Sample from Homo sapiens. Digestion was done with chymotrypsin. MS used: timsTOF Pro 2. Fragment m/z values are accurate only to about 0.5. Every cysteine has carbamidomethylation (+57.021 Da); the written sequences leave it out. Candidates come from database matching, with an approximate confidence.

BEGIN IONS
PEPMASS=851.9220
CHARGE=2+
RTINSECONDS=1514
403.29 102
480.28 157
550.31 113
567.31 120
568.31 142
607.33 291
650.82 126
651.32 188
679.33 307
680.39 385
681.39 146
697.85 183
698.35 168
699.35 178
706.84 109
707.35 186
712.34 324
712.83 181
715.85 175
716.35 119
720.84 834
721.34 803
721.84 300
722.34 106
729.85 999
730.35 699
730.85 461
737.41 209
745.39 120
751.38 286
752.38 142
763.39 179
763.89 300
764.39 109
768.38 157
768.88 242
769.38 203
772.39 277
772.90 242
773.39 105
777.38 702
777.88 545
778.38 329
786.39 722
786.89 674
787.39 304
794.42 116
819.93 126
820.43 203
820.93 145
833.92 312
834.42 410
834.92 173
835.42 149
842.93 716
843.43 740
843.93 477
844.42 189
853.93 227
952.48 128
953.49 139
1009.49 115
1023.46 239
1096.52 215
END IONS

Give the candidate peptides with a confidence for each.
QLTHSLGGGTGSGM[Oxidation]GTLL (confident)

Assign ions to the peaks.
842.93 (prec-H2O++), 777.38 (b8-NH3), 680.39 (b6), 607.33 (y6), 751.38 (y8), 1023.46 (y12), 1096.52 (b12), 737.41 (b7), 480.28 (b4), 681.39 (b6 isotope), 752.38 (y8 isotope), 952.48 (b10), 567.31 (b5), 794.42 (b8), 1009.49 (b11), 550.31 (y5 or b5-NH3), 403.29 (y4)

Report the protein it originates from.
Tubulin beta-3 chain (TUBB3, Q13509), residues 134 to 151 (other genes whose proteins hold it: 8).

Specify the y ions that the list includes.
y4, y6, y8 and y12.